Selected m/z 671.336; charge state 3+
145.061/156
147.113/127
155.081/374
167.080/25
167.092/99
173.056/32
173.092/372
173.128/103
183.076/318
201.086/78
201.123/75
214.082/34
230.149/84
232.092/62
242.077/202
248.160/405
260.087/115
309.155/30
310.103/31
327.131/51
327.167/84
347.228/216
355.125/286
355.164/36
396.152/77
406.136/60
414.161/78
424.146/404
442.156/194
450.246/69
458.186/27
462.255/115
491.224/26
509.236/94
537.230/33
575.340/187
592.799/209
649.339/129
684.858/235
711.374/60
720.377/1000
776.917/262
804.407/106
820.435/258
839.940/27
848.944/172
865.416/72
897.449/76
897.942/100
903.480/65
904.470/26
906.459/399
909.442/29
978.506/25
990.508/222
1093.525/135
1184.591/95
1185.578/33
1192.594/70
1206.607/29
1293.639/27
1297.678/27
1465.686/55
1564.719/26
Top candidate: EADGSIAALH(+57.02)SVNDLDVTK [fairly high]
Modified residues: carbamidomethylation on H10
Chemical formula: C84H138N24O33
Calculated mass: 2010.9858 Da
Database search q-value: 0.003
Protein: Flagellin (hag, P02968)
Taxon: Bacillus subtilis
Fragment matches: 145.061 internal-GS | 147.113 y1 | 173.056 internal-DG | 173.092 a2 | 173.128 internal-SI-CO | 183.076 b2-H2O | 201.086 b2 | 201.123 internal-SI | 230.149 y2-H2O | 242.077 internal-DGS-H2O | 248.160 y2 | 260.087 internal-DGS | 347.228 y3 | 355.125 b4-H2O | 442.156 b5-H2O | 450.246 internal-AALH(+57.02) | 458.186 internal-NDLD | 462.255 y4 | 575.340 y5 | 592.799 y10++ | 649.339 y11++ | 684.858 y12++ | 711.374 y13-H2O++ | 720.377 y13++ | 776.917 y14++ | 804.407 y7 | 820.435 y15++ | 839.940 y16-H2O++ | 848.944 y16++ | 897.449 y17-H2O++ | 897.942 y17-NH3++ | 903.480 y8 | 906.459 y17++ | 990.508 y9 | 1184.591 y10 | 1297.678 y11

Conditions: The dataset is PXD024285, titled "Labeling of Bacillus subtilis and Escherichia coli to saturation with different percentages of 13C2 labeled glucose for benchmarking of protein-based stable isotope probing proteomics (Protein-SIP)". Organisms in this study: Escherichia coli and Bacillus subtilis subsp. subtilis 6051-HGW. Conditions of this sample: strain: ATCC 6051; material: cells; medium: Bacillus minimal medium with glucose; treatment: glucose-2-13C labeling; dose: 0% 13C2 glucose (natural abundance). Enzyme: trypsin. Fragmentation: HCD; instrument: Q Exactive Plus.